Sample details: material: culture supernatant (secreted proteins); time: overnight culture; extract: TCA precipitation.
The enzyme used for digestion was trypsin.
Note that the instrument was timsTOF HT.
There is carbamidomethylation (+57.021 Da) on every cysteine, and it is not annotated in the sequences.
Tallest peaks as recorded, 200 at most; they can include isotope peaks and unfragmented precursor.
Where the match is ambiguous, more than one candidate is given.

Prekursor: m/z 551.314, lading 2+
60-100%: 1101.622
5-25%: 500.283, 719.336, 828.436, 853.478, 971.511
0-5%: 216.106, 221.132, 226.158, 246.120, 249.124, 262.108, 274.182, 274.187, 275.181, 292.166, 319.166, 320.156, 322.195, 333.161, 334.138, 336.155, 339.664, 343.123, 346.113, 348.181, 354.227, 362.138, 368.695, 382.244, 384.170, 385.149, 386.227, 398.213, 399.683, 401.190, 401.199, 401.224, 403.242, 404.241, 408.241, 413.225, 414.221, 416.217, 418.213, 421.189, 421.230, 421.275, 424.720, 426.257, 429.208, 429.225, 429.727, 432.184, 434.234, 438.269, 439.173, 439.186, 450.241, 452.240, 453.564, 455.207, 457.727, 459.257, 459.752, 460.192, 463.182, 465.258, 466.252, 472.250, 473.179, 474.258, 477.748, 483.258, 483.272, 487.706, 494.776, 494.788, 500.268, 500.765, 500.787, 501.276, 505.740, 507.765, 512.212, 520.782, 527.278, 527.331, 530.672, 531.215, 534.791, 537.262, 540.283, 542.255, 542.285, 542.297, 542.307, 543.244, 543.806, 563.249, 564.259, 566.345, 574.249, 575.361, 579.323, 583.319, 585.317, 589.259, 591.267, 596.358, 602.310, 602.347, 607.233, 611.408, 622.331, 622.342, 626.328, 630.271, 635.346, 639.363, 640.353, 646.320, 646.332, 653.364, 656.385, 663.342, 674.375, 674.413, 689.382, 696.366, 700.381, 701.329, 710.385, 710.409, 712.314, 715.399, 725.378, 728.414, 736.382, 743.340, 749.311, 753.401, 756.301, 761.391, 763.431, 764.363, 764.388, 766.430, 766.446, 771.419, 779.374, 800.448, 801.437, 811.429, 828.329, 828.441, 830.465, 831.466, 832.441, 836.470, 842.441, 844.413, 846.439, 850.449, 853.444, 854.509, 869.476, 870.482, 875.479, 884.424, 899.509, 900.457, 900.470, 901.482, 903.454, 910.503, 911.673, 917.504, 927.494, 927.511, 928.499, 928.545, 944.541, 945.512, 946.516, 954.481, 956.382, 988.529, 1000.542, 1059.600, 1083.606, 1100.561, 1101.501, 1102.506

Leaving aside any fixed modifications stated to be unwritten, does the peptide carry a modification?
Modifications to report: none.

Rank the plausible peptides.
IAFNRPEVR
Estimated probability: 99%

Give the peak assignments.
274.187 = y(2) | 429.208 = b(4)-NH3 | 450.241 = y(7)-H2O++ | 459.257 = y(7)++ | 483.258 = y(4)-NH3 | 494.776 = y(8)++ | 500.283 = y(4) | 542.297 = precursor-H2O++ | 585.317 = b(5)-NH3 | 602.347 = b(5) | 639.363 = y(5)-NH3 | 656.385 = y(5) | 753.401 = y(6)-NH3 | 828.436 = b(7) | 899.509 = a(8) | 900.470 = y(7)-NH3 | 917.504 = y(7) | 927.511 = b(8) | 971.511 = y(8)-NH3 | 988.529 = y(8) | 1101.622 = precursor

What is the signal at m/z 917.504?
Ion: y(7). m/z: 917.504. Corresponds to the last 7 residues (FNRPEVR), charge 1+.